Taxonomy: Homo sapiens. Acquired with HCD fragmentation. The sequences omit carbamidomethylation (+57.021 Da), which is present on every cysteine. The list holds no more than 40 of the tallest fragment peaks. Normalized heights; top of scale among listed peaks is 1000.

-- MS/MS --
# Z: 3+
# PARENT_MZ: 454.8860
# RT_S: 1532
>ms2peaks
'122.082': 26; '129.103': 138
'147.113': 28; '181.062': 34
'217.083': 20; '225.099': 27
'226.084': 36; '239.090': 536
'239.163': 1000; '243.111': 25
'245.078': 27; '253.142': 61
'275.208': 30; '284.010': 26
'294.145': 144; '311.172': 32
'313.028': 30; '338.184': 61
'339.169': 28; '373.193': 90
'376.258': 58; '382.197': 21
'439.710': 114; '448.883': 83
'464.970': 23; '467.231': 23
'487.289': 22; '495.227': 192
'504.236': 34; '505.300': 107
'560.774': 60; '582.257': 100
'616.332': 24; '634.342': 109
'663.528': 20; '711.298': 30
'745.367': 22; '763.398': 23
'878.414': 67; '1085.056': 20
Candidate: QNIEDEEETKK
Reliability: very strong
Other candidates: none in contention
PTMs: none | Formula: C55H91N15O25 | Mass error: +3.7 ppm | Matched intensity: 42% | Backbone bonds with an ion: 9 of 10 | Neutral mass: 1361.636 Da
Ions assigned: 495.227 y8-H2O++, 129.103 y1-H2O, 439.710 y7++, 634.342 y5, 505.300 y4, 582.257 b5-H2O, 373.193 y6-H2O++, 448.883 precursor-H2O+++, 878.414 y7, 338.184 b3-H2O, 560.774 y9++, 376.258 y3, 226.084 b2-NH3, 504.236 y8++, 711.298 b6-H2O, 275.208 y2, 147.113 y1, 339.169 b3-NH3, 225.099 b2-H2O, 243.111 b2, 616.332 y5-H2O, 467.231 b4-H2O, 487.289 y4-H2O, 382.197 y6++